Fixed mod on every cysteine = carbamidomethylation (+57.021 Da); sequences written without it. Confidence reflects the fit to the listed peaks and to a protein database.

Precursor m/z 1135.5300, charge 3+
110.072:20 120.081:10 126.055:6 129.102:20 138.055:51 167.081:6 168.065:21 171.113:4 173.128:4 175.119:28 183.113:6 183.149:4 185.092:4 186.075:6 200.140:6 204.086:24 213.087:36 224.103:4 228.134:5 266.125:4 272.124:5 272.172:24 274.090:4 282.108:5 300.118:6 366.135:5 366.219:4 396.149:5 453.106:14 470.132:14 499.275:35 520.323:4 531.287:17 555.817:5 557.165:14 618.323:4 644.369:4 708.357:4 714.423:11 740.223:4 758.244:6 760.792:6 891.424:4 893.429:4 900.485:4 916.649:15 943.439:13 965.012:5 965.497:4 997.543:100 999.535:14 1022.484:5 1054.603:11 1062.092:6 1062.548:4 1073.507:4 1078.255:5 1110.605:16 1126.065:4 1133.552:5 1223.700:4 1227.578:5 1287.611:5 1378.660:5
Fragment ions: y1 175.119; y2 272.172; y6 714.423; y8 900.485; y9 997.543; y9^2+ 499.275; y10^2+ 555.817; y11 1223.700; b4-NH3 470.132; b5-NH3 557.165; b7-NH3 758.244; PDS-H2O internal 282.108; PDS internal 300.118; imm. F 120.081
Interpretation: CNPDSNSANCLEEKGPMFELLPGESNKIPR isolated at M+1
Chance of being right: 55%
Precursor neutral mass: 3403.568 Da (M+1 peak)

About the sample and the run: Biological source: Homo sapiens. Sample conditions: material: peripheral blood mononuclear cells; treatment: untreated control; extract: cytoplasmic proteins; method: LC-MS/MS, Q Exactive. The proteins had been digested by trypsin. Fragmented using HCD.